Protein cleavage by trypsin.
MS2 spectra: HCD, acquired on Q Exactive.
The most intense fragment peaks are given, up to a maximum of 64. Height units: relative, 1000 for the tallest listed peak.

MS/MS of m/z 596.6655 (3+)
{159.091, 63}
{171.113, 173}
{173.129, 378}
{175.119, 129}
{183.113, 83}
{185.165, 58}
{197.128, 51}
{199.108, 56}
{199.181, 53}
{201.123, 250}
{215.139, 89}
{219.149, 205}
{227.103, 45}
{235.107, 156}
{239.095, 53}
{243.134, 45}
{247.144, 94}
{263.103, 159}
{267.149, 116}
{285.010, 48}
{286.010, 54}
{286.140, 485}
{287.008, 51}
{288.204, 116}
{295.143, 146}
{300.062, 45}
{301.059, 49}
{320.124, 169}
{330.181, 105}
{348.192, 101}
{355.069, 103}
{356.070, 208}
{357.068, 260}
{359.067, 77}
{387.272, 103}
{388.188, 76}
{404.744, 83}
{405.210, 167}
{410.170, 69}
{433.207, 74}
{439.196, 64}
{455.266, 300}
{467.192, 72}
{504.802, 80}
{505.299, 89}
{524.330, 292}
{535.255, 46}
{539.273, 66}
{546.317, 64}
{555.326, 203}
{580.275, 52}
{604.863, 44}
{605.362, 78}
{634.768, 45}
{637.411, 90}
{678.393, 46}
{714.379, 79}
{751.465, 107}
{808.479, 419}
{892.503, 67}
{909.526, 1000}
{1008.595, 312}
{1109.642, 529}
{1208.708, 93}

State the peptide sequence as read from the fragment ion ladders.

The precursor, m/z 596.6655 with charge state 3+, has neutral mass 1786.975 Da.

y series | from C-terminus | start H2O + H+ (19.018):
y1 175.119: +156.101 = R
y2 288.204: +113.085 = L/I
y3 387.272: +99.068 = V
y4 524.330: +137.058 = H
y5 637.411: +113.081 = L/I
y7 808.479: +171.068 = tentatively G + N, order unknown
y8 909.526: +101.047 = T
y9 1008.595: +99.069 = V
y10 1109.642: +101.047 = T
y11 1208.708: +99.066 = V
How far from the last y ion to MH+? 579.27 = residues left unassigned

The b series goes from the N-terminus, and its starting value is a proton (1.007):
b2 171.113: +170.106 = tentatively A + V, or G + L/I, order unknown
b3 286.140: +115.027 = D
b4 433.207: +147.067 = F
b5 580.275: +147.068 = F

That gives [170.106]DFFVTVT[171.068]LHVLR; these steps do not settle the rest. L stands for leucine or isoleucine, which have the same mass.

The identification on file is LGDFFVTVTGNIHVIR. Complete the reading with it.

170.106 = LG (calculated 170.106)
171.068 = GN (calculated 171.064)
Its calculated mass is 1786.973 Da, and the precursor gives 1786.975.

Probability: 99%
Peak labels:
171.113	b2
173.129	int. VT-28
175.119	y1
183.113	int. VT-18
201.123	int. VT
219.149	int. FV-28
235.107	int. DF-28
247.144	int. FV
263.103	int. DF
267.149	int. FF-28
286.140	b3
288.204	y2
295.143	int. FF
320.124	int. GDF
330.181	int. FVT-18
348.192	int. FVT
387.272	y3
404.744	y7^2+
405.210	a4
410.170	int. DFF
433.207	b4
455.266	y8^2+
467.192	int. GDFF
504.802	y9^2+
505.299	y9^2+ 13C
524.330	y4
546.317	y10-18^2+
555.326	y10^2+
580.275	b5
604.863	y11^2+
637.411	y5
678.393	y12^2+
808.479	y7
892.503	y8-17
909.526	y8
1008.595	y9
1109.642	y10
1208.708	y11